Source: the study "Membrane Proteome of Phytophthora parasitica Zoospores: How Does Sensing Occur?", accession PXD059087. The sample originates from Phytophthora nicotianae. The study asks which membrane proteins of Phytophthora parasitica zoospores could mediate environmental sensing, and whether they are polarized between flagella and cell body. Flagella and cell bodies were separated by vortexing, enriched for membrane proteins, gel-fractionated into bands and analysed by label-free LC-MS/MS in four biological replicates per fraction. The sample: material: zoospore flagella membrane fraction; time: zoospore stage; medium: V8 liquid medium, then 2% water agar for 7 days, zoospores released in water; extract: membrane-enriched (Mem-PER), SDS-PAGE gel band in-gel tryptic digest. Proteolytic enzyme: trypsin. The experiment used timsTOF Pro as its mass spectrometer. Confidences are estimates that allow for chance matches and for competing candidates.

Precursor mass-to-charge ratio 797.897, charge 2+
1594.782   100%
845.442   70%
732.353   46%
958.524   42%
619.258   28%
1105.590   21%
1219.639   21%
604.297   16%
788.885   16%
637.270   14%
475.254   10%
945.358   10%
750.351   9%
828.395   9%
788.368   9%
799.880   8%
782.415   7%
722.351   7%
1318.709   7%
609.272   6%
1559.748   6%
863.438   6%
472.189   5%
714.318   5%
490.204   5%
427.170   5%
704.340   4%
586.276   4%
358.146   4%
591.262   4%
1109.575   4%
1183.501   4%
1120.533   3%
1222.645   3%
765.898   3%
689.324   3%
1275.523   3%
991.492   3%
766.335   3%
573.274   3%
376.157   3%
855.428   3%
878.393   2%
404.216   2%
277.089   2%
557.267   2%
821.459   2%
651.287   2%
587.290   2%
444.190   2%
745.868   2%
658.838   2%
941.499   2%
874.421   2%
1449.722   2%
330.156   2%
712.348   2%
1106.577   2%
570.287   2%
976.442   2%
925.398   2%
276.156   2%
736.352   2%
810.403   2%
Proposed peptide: Q(deam)M(ox)VNFILQEAQEK 0.99
PTMs: deamidation on Q1 and oxidation on M2
Theoretical neutral mass: 1593.7709 Da
Bond coverage: 10 of 12
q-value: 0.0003
Observed mass: 1593.779 Da
Order not fixed by the main ion series: Q1-M2, E12-K13
Assignments: 276.156: y2+, 404.216: y3+, 475.254: y4+, 604.297: y5+, 732.353: y6+, 845.442: y7+, 958.524: y8+, 1105.590: y9+, 1219.639: y10+, 1318.709: y11+, 277.089: b2+, 376.157: b3+, 490.204: b4+, 637.270: b5+, 750.351: b6+, 863.438: b7+, 991.492: b8+, 1120.533: b9+, 586.276: y5-H2O+, 941.499: y8-NH3+, 358.146: b3-H2O+, 472.189: b4-H2O+, 573.274: b5-CH4SO+, 619.258: b5-H2O+, 609.272: a5+, 765.898: prec-CH4SO++, 788.885: prec-H2O++, 1594.782: prec+